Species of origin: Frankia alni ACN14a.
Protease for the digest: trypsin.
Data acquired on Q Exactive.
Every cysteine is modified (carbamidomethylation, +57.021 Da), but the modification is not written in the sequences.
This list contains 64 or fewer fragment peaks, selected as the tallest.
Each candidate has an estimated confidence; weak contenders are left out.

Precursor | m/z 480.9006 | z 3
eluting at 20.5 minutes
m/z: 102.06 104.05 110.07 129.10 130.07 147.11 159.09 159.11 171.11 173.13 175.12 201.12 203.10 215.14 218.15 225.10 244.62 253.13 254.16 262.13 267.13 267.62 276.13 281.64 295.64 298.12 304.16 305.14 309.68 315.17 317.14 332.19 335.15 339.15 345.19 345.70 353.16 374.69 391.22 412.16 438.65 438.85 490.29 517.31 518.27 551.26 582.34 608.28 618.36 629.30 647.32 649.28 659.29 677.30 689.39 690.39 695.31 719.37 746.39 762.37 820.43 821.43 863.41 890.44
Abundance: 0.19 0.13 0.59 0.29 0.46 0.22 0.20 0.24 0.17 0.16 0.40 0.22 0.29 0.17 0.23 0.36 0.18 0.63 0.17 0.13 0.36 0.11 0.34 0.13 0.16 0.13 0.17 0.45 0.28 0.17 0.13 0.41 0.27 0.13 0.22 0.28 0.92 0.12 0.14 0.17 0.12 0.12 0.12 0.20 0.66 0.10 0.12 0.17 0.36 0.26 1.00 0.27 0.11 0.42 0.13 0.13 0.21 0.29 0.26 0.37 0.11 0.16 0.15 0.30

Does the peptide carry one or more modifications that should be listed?
None to report.

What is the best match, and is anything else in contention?
- HSQPTGSVEWNAK, probability 0.99

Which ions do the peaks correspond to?
102.06 [E immonium]; 110.07 [H immonium]; 129.10 [y1-H2O]; 147.11 [y1]; 159.09 [W immonium]; 201.12 [y2-NH3]; 218.15 [y2]; 225.10 [b2]; 267.13 [b5-H2O²⁺]; 276.13 [b5²⁺]; 295.64 [b6-H2O²⁺]; 315.17 [y3-NH3]; 332.19 [y3]; 335.15 [b3-H2O]; 339.15 [b7-H2O²⁺]; 353.16 [b3]; 518.27 [y4]; 551.26 [b5]; 608.28 [b6]; 629.30 [y5-H2O]; 647.32 [y5]; 677.30 [b7-H2O]; 695.31 [b7]; 746.39 [y6]; 890.44 [y8]
Likely also present: RPHVQAMTSAALR [z=3] - 175.12 [y1]; 254.16 [b2]; 391.22 [b3]; 517.31 [y5]; 618.36 [y6]; 689.39 [b6]; 820.43 [b7]